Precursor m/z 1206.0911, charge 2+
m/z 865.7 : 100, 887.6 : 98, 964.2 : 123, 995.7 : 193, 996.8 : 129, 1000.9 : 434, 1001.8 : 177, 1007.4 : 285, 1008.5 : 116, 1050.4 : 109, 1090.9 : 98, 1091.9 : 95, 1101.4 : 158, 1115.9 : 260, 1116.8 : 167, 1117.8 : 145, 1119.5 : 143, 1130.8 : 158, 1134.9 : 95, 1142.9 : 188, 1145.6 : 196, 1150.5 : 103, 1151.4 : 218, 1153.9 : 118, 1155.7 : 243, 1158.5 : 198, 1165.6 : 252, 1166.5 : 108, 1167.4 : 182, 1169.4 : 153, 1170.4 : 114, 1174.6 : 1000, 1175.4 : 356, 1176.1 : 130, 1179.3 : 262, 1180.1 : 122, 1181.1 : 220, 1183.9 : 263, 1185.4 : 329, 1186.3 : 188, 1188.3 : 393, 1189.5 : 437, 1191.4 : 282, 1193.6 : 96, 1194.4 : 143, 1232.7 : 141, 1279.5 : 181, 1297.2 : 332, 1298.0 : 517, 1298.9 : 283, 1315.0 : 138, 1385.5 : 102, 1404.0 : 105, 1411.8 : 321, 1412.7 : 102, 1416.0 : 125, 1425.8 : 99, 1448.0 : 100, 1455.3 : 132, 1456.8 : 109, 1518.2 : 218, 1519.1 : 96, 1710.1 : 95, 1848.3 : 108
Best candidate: HDQSPLSEAM[Oxidation]AIDSPAVVSEALK (tentative)
Neutral mass: 2410.168 Da
Peak annotations:
1000.9  y10
1001.8  y10 isotope
1115.9  y11
1116.8  y11 isotope
1183.9  b11
1411.8  b13
1412.7  b13 isotope

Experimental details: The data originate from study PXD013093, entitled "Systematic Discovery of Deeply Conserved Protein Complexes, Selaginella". Taxonomy: Selaginella moellendorffii. Sample details: run type: fraction series; material: green tissue; extract: native protein extract, size exclusion chromatography; fraction: SEC fraction 05. Proteins were subjected to digestion with trypsin. Measurements were performed with Orbitrap Fusion Lumos as the instrument. Fragment m/z values are accurate only to about 0.5.